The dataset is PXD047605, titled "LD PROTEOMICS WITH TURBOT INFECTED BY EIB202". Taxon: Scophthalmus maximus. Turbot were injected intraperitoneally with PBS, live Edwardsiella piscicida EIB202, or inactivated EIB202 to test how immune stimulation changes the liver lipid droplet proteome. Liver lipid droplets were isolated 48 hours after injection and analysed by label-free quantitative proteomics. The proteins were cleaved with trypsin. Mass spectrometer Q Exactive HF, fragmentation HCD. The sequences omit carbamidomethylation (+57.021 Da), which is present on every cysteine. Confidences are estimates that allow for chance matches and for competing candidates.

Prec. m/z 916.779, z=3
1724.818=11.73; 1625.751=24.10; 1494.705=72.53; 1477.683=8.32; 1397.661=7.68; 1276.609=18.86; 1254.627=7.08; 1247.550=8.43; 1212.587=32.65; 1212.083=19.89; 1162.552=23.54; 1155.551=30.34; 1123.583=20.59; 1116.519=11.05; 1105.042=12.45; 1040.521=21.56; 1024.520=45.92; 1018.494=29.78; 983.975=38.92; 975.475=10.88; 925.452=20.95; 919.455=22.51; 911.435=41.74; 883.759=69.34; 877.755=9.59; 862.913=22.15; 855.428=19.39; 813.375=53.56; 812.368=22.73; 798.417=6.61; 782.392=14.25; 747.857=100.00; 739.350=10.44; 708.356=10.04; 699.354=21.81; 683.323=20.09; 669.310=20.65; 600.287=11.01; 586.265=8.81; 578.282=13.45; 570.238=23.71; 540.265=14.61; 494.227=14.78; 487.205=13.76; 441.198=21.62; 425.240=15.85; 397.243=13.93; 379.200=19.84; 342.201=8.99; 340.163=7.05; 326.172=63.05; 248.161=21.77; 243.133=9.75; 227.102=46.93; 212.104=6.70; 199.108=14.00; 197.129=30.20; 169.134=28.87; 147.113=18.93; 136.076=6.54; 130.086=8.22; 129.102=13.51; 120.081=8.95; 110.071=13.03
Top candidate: VPEVDEIEIVMPNQHYFTIDMTK 80% / PVEVDEIEIVMPNQHYFTIDMTK 20%
Matched peaks under the best match:
imm H: 110.07
imm F: 120.08
y1-H2O: 129.10
y1-NH3: 130.09
imm Y: 136.08
y1: 147.11
a2: 169.13
b2: 197.13
int PE-CO: 199.11
int PN: 212.10
int PE: 227.10
int EI: 243.13
y2: 248.16
b3: 326.17
int PNQ: 340.16
int EIV: 342.20
y3: 379.20
a4: 397.24
b4: 425.24
int PEVD: 441.20
int DEIE: 487.21
y4: 494.23
b5: 540.27
int PEVDE: 570.24
y9^2+: 578.28
b6: 669.31
int PEVDEI: 683.32
y6: 708.36
y12-NH3^2+: 739.35
y12^2+: 747.86
b7: 782.39
y13^2+: 813.38
y7: 855.43
y14^2+: 862.91
y22^3+: 883.76
b8: 911.44
y15^2+: 919.46
y16^2+: 983.98
y8: 1018.49
b9: 1024.52
y17^2+: 1040.52
y18^2+: 1105.04
b10: 1123.58
y9: 1155.55
y19^2+: 1162.55
y20^2+: 1212.08
y20^2+ isotope: 1212.59
b11: 1254.63
y21^2+: 1276.61
y11: 1397.66
y12-NH3: 1477.68
y12: 1494.71
y13: 1625.75
y14: 1724.82